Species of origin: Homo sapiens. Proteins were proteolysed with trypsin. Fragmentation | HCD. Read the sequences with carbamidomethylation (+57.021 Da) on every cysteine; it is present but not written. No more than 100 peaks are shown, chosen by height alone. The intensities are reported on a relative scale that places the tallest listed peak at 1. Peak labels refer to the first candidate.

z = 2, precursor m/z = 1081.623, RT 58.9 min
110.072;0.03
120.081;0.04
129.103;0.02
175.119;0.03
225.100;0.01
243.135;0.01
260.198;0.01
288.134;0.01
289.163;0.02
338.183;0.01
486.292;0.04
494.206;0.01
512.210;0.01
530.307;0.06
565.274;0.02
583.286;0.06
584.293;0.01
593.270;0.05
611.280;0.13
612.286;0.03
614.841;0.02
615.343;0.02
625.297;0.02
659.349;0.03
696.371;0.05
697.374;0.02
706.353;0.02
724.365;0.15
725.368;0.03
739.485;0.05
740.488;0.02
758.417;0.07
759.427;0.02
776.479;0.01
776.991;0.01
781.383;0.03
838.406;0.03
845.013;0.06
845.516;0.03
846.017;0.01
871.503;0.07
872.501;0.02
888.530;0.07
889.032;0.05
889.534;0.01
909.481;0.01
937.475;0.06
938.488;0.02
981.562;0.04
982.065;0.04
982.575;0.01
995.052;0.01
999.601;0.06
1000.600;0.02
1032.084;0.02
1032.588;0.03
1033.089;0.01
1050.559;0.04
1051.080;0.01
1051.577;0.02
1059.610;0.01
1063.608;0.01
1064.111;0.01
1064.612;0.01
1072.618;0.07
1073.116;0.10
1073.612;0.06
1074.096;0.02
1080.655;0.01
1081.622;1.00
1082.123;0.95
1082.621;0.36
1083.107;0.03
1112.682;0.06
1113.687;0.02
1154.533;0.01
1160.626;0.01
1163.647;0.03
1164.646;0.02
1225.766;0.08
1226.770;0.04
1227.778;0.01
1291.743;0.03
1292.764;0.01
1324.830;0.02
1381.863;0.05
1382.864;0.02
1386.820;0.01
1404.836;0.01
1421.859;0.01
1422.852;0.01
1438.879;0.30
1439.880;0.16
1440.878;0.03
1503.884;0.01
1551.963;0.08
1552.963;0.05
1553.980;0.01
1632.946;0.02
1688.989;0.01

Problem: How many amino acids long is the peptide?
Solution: 20 residues in total.

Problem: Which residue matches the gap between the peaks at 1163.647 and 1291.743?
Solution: The separation is 128.096, consistent with lysine (K) at residue mass 128.095.

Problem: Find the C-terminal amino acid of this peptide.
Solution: R, that is, arginine.

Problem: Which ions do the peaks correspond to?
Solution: 175.12 (y1 +R); 289.16 (y2 +N); 530.31 (y4 +QI); 659.35 (y5 +E); 758.42 (y6 +V); 871.50 (y7 +I); 999.60 (y8 +K); 1112.68 (y9 +L); 1225.77 (y10 +L); 1324.83 (y11 +V); 1381.86 (y12 +G); 1438.88 (y13 +G); 1551.96 (y14 +I); 776.48 (y14(2+)); 845.01 (y15(2+) +H); 888.53 (y16(2+) +S); 981.56 (y18(2+) +GE); 1032.08 (y19(2+) +T); 611.28 (b6); 724.37 (b7 +I); 781.38 (b8 +G); 838.41 (b9 +G); 937.48 (b10 +V); 1050.56 (b11 +L); 1163.65 (b12 +L); 1291.74 (b13 +K); 1404.84 (b14 +I); 1503.88 (b15 +V); 1632.95 (b16 +E); 1421.86 (y13-NH3); 593.27 (b6-H2O); 706.35 (b7-H2O); 1386.82 (b14-H2O); 583.29 (a6); 696.37 (a7); 909.48 (a10); 1072.62 (precursor-H2O(2+)); 1073.12 (precursor-NH3(2+)); 1081.62 (precursor(2+)); 225.10 (SH internal); 338.18 (SHI internal); 110.07 (immonium H); 584.29 (a6 13C); 612.29 (b6 13C); 697.37 (a7 13C); 725.37 (b7 13C); 759.43 (y6 13C); 845.52 (y15(2+) 13C); 846.02 (y15(2+) 13C2); 872.50 (y7 13C); 889.03 (y16(2+) 13C); 889.53 (y16(2+) 13C2); 982.07 (y18(2+) 13C); 982.58 (y18(2+) 13C2); 1000.60 (y8 13C); 1032.59 (y19(2+) 13C); 1033.09 (y19(2+) 13C2); 1073.61 (precursor-NH3(2+) 13C); 1082.12 (precursor(2+) 13C); 1082.62 (precursor(2+) 13C2); 1113.69 (y9 13C); 1164.65 (b12 13C); 1226.77 (y10 13C); 1227.78 (y10 13C2); 1382.86 (y12 13C); 1422.85 (y13-NH3 13C); 1439.88 (y13 13C); 1440.88 (y13 13C2); 1552.96 (y14 13C); 1553.98 (y14 13C2)

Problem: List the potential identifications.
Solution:
1. VTGESHIGGVLLKIVEQINR (99%)

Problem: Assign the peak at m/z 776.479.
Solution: Assignment for m/z 776.479: y14(2+), i.e. the last 14 residues (IGGVLLKIVEQINR), charge 2+.

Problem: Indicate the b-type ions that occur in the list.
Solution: b6, b7, b8, b9, b10, b11, b12, b13, b14, b15 and b16.

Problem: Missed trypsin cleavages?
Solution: Yes, 1; the enzyme did not cut after K13.

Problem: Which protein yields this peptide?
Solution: Fermitin family homolog 3 (FERMT3, Q86UX7), residues 36 to 55.